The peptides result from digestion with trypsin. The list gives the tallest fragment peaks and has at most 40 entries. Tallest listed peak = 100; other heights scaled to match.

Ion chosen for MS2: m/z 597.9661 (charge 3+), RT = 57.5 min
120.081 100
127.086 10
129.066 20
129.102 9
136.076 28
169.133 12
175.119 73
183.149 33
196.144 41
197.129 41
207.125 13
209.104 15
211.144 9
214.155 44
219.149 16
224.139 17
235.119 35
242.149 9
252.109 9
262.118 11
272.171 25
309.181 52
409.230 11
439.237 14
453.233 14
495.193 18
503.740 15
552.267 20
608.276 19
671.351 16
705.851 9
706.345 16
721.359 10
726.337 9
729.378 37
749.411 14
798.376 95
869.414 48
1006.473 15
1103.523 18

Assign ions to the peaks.
175.119: y1, 798.376: y6, 869.414: y7, 1006.473: y8, 503.740: y8(2+), 1103.523: y9, 552.267: y9(2+), 726.337: y12(2+), 242.149: b2, 224.139: b2-18, 671.351: b6-18, 453.233: b8-18(2+), 214.155: a2, 207.125: PH-28 internal, 209.104: HA internal, 235.119: PH internal, 262.118: FN internal, 120.081: Imm-F, 136.076: Imm-Y

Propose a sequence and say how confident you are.
QIVFNSPHAPTYFDR, confident

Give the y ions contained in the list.
y1, y6, y7, y8, y9 and y12.